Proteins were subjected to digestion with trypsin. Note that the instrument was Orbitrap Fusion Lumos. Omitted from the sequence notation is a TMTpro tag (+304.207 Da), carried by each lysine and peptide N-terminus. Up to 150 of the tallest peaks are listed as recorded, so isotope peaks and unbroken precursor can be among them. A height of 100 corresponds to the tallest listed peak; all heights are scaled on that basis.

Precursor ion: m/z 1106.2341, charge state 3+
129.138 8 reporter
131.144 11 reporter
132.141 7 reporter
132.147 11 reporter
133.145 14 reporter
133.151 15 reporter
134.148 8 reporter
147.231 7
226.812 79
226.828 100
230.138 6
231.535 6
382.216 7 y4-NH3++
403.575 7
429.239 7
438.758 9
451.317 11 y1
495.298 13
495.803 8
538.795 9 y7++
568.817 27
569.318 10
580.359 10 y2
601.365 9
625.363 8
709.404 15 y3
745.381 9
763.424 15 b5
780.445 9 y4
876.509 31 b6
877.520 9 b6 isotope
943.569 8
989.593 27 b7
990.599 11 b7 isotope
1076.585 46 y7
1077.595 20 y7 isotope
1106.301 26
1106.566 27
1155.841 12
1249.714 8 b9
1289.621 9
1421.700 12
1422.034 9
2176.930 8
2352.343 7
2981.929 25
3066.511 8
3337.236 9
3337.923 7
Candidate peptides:
- TQTGALIM(+15.99)IFDSADGAADAAPAQAEEK	90%
Mods: oxidation on M8
Mass error: +0.4 ppm
Explained intensity: 39%
Observed mass: 3315.680 Da
Order not fixed by the main ion series: T1-A5, M8-I9, F10-A20, P21-Q23